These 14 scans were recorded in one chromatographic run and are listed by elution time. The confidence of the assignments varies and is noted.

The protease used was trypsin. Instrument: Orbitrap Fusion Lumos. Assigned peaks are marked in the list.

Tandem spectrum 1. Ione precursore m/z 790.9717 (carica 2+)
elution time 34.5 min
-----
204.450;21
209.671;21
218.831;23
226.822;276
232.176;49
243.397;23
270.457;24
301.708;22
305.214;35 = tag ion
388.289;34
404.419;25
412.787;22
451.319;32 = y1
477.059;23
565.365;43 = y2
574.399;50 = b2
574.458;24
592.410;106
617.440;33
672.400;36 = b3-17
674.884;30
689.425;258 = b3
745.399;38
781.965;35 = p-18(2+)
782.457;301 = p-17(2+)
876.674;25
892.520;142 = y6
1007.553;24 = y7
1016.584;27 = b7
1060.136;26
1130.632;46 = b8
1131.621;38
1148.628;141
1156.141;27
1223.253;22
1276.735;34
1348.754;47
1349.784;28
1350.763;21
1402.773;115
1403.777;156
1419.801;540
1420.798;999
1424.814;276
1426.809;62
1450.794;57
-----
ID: (+304.21)-IRN(+0.98)GQAANK(+304.21), 98%
Theoretical neutral mass: 1579.9291 Da
Intensity explained: 23%
Cleavages seen: 4 of 8
Residues whose order the peaks leave open: I1-R2, G4-A7

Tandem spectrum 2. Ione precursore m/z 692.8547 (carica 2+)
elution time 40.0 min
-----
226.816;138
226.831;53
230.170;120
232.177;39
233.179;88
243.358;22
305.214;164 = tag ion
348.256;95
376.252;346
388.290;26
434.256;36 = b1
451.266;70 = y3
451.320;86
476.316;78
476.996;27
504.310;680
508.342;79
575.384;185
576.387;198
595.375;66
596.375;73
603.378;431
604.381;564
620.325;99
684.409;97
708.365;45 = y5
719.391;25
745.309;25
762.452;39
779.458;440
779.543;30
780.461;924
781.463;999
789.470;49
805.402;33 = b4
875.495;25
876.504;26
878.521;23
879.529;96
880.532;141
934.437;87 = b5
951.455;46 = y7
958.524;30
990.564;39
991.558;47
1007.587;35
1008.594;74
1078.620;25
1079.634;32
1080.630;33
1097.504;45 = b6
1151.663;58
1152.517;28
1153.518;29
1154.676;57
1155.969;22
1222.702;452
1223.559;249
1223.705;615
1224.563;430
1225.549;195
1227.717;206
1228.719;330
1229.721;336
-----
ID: (+304.21)-ENEQQ(+0.98)YIR, 40%

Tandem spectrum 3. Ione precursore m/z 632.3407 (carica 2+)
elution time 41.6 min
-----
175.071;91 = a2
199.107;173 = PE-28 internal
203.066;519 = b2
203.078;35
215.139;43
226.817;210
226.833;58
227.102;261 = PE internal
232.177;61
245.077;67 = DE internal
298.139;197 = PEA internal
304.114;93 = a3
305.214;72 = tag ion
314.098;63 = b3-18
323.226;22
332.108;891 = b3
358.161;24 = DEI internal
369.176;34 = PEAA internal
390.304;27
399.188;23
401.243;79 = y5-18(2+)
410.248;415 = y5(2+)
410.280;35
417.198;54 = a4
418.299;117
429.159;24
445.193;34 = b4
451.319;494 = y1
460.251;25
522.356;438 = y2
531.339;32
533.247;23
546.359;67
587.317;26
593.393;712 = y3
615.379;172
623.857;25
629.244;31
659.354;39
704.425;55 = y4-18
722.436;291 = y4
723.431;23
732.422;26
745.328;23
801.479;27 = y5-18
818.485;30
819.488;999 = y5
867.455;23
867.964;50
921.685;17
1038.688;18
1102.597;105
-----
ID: SDEIPEAAK(+304.21), 99%
Theoretical neutral mass: 1262.6679 Da
Intensity explained: 81%
Cleavages seen: 7 of 8
Residues whose order the peaks leave open: S1-D2

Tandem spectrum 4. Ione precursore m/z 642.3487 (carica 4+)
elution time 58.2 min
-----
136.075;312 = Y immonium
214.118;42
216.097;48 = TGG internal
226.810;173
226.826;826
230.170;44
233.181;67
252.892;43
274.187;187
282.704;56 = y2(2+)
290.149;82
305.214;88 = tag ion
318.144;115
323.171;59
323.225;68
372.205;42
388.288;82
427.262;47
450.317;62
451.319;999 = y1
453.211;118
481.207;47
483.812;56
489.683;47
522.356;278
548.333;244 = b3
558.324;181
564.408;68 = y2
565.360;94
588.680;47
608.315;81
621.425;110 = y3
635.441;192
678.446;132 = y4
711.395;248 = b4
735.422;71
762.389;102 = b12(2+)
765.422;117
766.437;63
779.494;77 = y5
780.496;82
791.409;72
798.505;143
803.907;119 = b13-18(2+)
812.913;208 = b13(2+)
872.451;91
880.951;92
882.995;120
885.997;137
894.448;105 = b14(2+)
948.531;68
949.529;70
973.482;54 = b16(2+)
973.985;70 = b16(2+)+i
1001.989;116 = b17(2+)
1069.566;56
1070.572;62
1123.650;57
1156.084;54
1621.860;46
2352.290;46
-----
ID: (+304.21)-TAAYIGNGDRAETYTGGLK(+304.21), 99%
Theoretical neutral mass: 2565.3684 Da
Intensity explained: 41%
Cleavages seen: 9 of 18
Residues whose order the peaks leave open: T1-A3, I5-E12

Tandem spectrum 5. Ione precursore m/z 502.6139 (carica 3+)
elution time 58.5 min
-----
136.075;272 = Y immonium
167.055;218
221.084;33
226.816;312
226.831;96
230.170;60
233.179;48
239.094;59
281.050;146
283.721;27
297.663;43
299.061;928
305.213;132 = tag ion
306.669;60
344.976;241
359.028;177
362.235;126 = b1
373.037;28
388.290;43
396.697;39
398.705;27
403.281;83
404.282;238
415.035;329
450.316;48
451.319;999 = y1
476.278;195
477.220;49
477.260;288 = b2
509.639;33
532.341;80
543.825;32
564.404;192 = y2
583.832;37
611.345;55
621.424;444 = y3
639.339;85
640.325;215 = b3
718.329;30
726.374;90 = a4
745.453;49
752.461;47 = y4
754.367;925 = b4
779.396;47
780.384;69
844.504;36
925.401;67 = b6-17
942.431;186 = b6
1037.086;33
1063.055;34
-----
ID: (+304.21)-GN(+0.98)YNMGLK(+304.21), 55% or (+304.21)-GNYN(+0.98)MGLK(+304.21), 40%
Positional isomers that this scan does not fully resolve.
Source protein: Large ribosomal subunit protein uL5 (rplE, Q6MJ25)

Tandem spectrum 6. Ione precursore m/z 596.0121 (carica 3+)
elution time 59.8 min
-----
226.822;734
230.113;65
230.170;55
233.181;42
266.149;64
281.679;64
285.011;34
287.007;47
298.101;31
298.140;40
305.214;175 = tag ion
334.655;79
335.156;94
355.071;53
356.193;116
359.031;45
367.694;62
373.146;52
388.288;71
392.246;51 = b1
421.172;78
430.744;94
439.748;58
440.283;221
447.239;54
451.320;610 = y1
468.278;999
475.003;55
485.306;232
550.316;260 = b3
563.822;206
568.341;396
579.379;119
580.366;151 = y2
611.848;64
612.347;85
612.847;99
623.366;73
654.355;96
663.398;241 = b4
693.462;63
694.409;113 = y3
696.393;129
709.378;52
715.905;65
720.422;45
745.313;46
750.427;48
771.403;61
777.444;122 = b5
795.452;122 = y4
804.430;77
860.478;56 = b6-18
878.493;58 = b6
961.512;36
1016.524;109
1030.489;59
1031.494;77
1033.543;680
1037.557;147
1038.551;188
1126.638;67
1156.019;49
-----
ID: (+304.21)-SSALNTLTNQ(+0.98)K(+304.21), 75% or (+304.21)-SSALNTLTN(+0.98)QK(+304.21), 25%
Positional isomers that this scan does not fully resolve.

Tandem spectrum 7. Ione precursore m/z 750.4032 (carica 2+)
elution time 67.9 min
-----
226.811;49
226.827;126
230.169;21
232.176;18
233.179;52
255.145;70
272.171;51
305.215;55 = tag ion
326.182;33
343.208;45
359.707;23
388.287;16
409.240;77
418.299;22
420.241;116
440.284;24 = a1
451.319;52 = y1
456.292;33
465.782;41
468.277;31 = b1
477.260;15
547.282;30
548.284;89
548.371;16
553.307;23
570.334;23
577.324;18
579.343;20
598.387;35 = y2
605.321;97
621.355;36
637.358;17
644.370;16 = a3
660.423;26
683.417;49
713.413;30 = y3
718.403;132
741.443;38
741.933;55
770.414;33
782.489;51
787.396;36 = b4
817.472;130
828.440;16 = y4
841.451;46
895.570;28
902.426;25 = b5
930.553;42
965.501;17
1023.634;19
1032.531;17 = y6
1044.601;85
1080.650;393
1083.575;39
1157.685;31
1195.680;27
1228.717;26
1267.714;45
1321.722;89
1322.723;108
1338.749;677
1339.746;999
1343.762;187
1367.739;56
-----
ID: (+304.21)-YGFN(+0.98)DFK(+304.21), 70%

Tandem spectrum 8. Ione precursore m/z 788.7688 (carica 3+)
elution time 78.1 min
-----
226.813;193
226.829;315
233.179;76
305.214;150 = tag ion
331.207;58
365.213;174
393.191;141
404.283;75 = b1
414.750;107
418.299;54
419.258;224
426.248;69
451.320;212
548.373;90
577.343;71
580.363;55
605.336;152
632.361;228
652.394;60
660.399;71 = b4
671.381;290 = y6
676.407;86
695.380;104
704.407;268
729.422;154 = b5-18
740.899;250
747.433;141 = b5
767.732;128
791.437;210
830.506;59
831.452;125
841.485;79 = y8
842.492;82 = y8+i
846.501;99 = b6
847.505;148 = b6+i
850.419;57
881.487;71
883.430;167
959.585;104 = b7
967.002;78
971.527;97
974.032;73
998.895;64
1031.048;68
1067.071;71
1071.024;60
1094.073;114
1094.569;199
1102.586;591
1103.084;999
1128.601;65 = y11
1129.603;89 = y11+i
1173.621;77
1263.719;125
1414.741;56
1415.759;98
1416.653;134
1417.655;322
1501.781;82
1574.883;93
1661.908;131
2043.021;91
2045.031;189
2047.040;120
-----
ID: (+304.21)-VAGQSVIFEGTEGLPAQISR with an M+1 precursor, 90%
Theoretical neutral mass: 2362.2817 Da
Intensity explained: 17%
Cleavages seen: 8 of 19
Residues whose order the peaks leave open: A2-Q4, F8-E9, G10-E12, G13-L14, P15-R20

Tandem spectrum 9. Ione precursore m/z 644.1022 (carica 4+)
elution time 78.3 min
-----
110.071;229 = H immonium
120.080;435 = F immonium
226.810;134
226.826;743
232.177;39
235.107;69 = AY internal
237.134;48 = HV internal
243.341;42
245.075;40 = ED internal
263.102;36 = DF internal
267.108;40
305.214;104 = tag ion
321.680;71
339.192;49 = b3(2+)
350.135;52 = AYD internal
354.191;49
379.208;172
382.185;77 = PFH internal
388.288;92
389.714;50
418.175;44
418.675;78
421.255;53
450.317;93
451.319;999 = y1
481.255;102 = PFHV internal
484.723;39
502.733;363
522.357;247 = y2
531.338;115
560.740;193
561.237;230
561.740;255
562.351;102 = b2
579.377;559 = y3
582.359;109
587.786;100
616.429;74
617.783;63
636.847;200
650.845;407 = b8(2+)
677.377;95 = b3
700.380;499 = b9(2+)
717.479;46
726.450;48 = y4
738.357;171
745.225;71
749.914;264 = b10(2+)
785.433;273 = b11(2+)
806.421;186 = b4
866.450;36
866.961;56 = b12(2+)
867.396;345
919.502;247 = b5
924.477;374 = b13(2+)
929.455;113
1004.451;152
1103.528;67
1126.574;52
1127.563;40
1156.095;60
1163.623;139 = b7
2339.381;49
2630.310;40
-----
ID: K(+304.21)EDELPFHVVAYDFGAK(+304.21), 75% or (+304.21)-KEDELPFHVVAYDFGAK(+304.21), 25%
Positional isomers that this scan does not fully resolve.

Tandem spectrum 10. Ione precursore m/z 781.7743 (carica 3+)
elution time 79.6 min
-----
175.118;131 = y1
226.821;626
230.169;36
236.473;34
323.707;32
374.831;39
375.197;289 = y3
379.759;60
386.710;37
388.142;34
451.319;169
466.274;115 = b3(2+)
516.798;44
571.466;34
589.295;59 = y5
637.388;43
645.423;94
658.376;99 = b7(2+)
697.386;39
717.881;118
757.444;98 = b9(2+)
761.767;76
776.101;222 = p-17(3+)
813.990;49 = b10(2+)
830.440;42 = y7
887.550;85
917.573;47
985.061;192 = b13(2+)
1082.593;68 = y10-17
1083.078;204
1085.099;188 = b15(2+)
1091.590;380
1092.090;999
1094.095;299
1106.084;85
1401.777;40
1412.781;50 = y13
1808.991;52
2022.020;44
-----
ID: (+304.21)-K(+304.21)GDEIAAVVLQVDAER with a sodium ion in place of a proton (+21.982 Da); the site is not settled, 40%

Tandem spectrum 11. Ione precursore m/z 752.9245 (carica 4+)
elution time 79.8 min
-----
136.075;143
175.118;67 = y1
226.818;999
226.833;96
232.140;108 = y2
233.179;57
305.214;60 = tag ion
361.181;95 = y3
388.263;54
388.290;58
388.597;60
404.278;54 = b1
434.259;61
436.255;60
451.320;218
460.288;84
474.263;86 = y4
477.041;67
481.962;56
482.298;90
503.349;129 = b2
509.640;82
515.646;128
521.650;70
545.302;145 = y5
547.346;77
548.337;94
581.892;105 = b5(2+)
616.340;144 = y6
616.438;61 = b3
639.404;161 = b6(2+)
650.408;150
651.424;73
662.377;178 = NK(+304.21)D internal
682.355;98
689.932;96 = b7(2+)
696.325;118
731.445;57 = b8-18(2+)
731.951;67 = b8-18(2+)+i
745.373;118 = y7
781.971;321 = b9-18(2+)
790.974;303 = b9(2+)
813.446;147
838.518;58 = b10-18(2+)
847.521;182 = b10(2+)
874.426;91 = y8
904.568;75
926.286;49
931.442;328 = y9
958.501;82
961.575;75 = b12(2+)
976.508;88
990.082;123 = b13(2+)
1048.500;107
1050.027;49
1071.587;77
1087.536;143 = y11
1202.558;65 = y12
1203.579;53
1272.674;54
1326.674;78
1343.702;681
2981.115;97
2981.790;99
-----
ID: (+304.21)-VVINK(+304.21)DTTTIIDGVGEEAAIQ(+0.98)GR, 99%
Theoretical neutral mass: 3007.6687 Da
Intensity explained: 42%
Cleavages seen: 20 of 22
Residues whose order the peaks leave open: N4-K5

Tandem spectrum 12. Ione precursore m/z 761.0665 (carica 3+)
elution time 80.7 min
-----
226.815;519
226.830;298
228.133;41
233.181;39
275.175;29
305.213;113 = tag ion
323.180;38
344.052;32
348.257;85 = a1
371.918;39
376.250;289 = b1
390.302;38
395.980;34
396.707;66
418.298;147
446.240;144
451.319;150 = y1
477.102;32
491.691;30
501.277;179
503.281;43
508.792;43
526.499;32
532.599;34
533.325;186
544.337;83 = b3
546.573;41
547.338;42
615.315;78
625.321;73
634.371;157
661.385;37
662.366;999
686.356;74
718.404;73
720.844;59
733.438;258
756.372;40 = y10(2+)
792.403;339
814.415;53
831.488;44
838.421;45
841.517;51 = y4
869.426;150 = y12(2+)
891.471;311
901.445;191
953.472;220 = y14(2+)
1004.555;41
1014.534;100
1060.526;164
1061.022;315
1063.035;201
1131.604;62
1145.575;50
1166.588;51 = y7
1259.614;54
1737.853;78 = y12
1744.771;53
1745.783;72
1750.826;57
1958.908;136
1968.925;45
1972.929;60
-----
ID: (+304.21)-APAPEMTIMGDYNLK(+304.21) with a sodium ion in place of a proton (+21.982 Da) (unlocalised), 35%

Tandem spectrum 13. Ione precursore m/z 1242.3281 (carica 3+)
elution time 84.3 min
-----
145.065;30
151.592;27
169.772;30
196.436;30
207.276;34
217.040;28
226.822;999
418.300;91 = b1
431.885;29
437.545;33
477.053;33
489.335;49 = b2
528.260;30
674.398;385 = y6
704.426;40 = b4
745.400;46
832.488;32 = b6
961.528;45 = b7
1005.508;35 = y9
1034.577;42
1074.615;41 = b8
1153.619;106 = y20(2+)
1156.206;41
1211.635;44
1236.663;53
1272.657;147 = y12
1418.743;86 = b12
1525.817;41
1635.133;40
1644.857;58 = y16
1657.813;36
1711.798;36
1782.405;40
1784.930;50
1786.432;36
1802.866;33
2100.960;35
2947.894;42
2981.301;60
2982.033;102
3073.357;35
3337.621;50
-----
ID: (+304.21)-LASQGAELGTAN(+0.98)GK(+304.21)GDASTLPGIESDPFAALR with an M+1 precursor, 90%
Theoretical neutral mass: 3722.9612 Da
Intensity explained: 34%
Cleavages seen: 11 of 31
Source protein: Uncharacterized protein (Bd0149, Q6MRD8)
Residues whose order the peaks leave open: S3-Q4, G5-A6, G9-N12, G13-D16, A17-L20, P21-I23, E24-D26, P27-R32

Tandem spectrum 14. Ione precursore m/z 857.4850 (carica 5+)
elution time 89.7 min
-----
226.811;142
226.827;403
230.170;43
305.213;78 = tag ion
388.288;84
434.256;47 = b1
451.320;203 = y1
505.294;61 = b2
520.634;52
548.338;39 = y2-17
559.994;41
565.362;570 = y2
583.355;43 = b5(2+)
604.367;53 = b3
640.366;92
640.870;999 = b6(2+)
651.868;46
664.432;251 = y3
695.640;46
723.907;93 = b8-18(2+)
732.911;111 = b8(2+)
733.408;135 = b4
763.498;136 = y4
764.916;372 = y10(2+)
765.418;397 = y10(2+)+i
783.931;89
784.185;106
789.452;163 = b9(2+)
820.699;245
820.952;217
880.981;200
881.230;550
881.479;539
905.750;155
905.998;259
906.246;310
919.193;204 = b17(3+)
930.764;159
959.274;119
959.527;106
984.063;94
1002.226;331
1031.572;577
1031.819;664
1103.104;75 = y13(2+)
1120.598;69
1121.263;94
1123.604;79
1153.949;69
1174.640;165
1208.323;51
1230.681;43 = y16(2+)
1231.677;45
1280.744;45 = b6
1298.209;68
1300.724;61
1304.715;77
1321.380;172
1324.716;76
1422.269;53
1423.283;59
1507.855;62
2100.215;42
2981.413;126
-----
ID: (+304.21)-EAVEK(+304.21)DPSIVFAAIEK(+304.21)DPEQFIEVVNK(+304.21) plus a sodium ion in place of a proton (+21.982 Da), site not determined, 85%
Source protein: Disulfide interchange protein (Bd0789, Q6MPQ8)